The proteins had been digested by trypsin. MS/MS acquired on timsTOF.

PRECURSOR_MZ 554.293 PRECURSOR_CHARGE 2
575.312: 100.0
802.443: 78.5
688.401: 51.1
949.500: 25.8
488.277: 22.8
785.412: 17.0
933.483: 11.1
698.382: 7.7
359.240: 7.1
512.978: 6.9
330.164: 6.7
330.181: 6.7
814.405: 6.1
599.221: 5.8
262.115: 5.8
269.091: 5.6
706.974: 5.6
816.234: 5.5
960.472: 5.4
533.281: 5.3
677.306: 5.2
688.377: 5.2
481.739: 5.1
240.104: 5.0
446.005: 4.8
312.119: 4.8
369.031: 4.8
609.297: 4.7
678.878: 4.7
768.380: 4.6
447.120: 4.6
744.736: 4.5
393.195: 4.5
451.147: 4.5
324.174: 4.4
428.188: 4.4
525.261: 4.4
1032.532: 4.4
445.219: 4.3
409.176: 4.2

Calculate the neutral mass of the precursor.
Result 1106.571 Da; calc: (m/z − 1.00728) × 2.

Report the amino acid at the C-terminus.
Arginine, R.

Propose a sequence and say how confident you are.
SAFNLSELAR [0.99]

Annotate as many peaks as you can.
int LSE = 330.164, y3 = 359.240, y4 = 488.277, b5 = 533.281, y5 = 575.312, y6 = 688.401, y7-NH3 = 785.412, y7 = 802.443, b9 = 933.483, y8 = 949.500

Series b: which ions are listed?
b5 and b9.

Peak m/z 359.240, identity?
m/z 359.240 represents y3, namely the last 3 residues (LAR), charge 1+.